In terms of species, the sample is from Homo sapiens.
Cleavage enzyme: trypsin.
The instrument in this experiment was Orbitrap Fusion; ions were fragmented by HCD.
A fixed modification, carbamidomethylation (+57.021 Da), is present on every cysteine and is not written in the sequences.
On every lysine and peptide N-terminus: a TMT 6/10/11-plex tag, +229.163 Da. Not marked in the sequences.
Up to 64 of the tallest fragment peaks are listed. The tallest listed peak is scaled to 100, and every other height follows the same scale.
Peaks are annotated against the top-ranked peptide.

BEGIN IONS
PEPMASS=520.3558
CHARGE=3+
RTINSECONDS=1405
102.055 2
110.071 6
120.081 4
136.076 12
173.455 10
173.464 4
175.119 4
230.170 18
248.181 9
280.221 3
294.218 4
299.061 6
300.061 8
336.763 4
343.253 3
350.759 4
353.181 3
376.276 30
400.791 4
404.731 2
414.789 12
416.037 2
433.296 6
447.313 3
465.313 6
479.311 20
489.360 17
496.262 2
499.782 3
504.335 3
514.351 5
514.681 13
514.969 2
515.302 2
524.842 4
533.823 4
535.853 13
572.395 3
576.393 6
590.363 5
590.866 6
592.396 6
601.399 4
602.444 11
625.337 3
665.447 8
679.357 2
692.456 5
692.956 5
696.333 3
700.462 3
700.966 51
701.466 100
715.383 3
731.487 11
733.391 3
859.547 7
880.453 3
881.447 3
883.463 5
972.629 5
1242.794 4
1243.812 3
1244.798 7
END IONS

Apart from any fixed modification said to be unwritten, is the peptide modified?
None to report.

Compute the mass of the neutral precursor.
(m/z − 1.00728) × 3 = 1558.046 Da.

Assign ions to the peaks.
ion	m/z
y1 +K	376.276
y2 +I	489.360
y3 +L	602.444
y4 +E	731.487
y5 +Q	859.547
y6 +L	972.629
b1++ +K	294.218
b2++ +L	350.759
b3++ +Q	414.789
b4++ +E	479.311
b5++ +L	535.853
b6++ +I	592.396
parent-H2O+++	514.351
parent-NH3+++	514.681
imm(E)	102.055
intact tag	230.170

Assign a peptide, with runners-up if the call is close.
{"KLQELIK": 0.95}

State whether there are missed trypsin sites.
1; cleavage was missed after K1.

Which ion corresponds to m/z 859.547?
The signal at m/z 859.547 is annotated y5: the last 5 residues (QELIK), charge 1+.